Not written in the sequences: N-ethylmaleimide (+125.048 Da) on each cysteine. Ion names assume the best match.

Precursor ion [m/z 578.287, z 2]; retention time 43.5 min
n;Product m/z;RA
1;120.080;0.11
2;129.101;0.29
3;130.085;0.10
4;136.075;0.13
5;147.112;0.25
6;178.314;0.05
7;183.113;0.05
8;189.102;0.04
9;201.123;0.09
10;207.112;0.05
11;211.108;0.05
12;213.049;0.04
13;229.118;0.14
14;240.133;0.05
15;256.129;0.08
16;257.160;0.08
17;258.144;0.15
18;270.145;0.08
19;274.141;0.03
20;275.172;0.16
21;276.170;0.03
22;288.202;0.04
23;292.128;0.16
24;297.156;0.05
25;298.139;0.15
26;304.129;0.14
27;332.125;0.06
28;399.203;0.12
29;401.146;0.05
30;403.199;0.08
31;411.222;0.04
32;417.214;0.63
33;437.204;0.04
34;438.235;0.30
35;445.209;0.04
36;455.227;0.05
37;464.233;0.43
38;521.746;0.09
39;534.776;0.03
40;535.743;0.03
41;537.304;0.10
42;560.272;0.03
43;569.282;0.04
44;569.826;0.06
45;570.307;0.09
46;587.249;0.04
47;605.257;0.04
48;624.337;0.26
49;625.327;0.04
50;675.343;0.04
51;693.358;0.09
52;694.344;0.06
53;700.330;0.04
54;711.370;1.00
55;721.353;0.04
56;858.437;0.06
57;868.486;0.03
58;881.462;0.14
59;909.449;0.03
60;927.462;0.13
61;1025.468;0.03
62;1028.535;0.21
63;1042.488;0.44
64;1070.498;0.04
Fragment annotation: 147.112: y1+ +K, 275.172: y2+ +Q, 438.235: y3+ +Y, 537.304: y4+ +V, 624.337: y5+ +S, 711.370: y6+ +S, 858.437: y7+ +F, 927.462: y8+ +S[Dehydrated], 464.233: y8++, 1042.488: y9+ +D, 521.746: y9++, 229.118: b2+ +LD, 298.139: b3+ +S[Dehydrated], 445.209: b4+ +F, 129.101: y1-H2O+, 130.085: y1-NH3+, 257.160: y2-H2O+, 258.144: y2-NH3+, 693.358: y6-H2O+, 694.344: y6-NH3+, 909.449: y8-H2O+, 455.227: y8-H2O++, 1025.468: y9-NH3+, 211.108: b2-H2O+, 700.330: b7-H2O+, 201.123: a2+, 270.145: a3+, 417.214: a4+, 569.282: prec-H2O++, 256.129: int. SSV-H2O, 274.141: int. SSV, 292.128: int. YQ, 304.129: int. S[Dehydrated]FS, 332.125: int. DS[Dehydrated]F, 437.204: int. SSVY, 120.080: imm. F, 136.075: imm. Y
Proposed peptides:
  LDS[Dehydrated]FSSVYQK [fairly high]
Modified residues: dehydration on S3 | Molecular formula: C53H78N12O17 | Monoisotopic mass: 1154.5608 Da | Explained intensity: 80% | Cleavages seen: 9 of 9 | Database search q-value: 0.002 | Observed mass: 1154.559 Da | Order taken from the database: none

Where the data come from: Organisms in this study: Yarrowia lipolytica and Rhodotorula toruloides. The proteins underwent trypsin digestion. Fragmentation mode: HCD.